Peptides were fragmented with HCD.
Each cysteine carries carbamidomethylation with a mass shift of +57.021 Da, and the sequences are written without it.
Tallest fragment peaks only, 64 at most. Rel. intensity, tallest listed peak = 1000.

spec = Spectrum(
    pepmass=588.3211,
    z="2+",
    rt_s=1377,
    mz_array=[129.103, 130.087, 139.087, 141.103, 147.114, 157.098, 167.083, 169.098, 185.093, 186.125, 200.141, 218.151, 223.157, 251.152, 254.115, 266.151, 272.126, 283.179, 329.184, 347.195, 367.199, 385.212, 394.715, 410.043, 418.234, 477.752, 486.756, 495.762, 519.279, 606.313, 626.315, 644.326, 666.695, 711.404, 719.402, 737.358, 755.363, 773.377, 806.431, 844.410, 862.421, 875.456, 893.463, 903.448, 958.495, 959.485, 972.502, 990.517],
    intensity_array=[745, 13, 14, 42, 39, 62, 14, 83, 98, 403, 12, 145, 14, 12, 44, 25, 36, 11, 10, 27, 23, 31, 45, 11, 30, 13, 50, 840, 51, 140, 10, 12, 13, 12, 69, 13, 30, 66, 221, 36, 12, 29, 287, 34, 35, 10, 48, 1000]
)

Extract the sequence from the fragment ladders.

The neutral mass is 1174.628 Da for the 2+ precursor at m/z 588.3211.

Stepping through the y ions from the C-terminus, beginning from water plus a proton (19.018):
y1 147.114: +128.096 = K
y2 218.151: +71.037 = A
y3 347.195: +129.044 = E
y4 418.234: +71.039 = A
y5 519.279: +101.045 = T
y6 606.313: +87.034 = S
y7 719.402: +113.089 = L/I
y8 806.431: +87.029 = S
y9 893.463: +87.032 = S
y10 990.517: +97.054 = P
What remains between the final y ion and the whole peptide (MH+)? 185.12 = a gap that could be G + K

For the b series, read from the N-terminus and start from a proton (1.007):
b2 186.125: +185.118 = a gap that could be G + K
b3 283.179: +97.054 = P
b(n) 958.495: +675.316 = an unassigned stretch
Interval from the last b ion to the full peptide (MH+ less H2O): 199.13 = a gap that could be A + K

Sequence with mass gaps: <185.118>PSSLSTAEAK. L stands for leucine or isoleucine, which have the same mass.

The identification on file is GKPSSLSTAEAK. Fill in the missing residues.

GK weighs 185.116, for the gap of 185.118.
The peptide's calculated mass is 1174.619 Da.

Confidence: 99%
Fragment assignments:
129.103: y1-H2O
130.087: y1-NH3
147.114: y1
157.098: internal PS-CO
167.083: internal PS-H2O
169.098: b2-NH3
185.093: internal PS
186.125: b2
200.141: y2-H2O
218.151: y2
254.115: internal PSS-H2O
266.151: b3-NH3
272.126: internal PSS
283.179: b3
329.184: b7²⁺
347.195: y3
385.212: internal PSSL
394.715: y8-H2O²⁺
418.234: y4
486.756: y10-H2O²⁺
495.762: y10²⁺
519.279: y5
606.313: y6
719.402: y7
806.431: y8
875.456: y9-H2O
893.463: y9
958.495: b10
972.502: y10-H2O
990.517: y10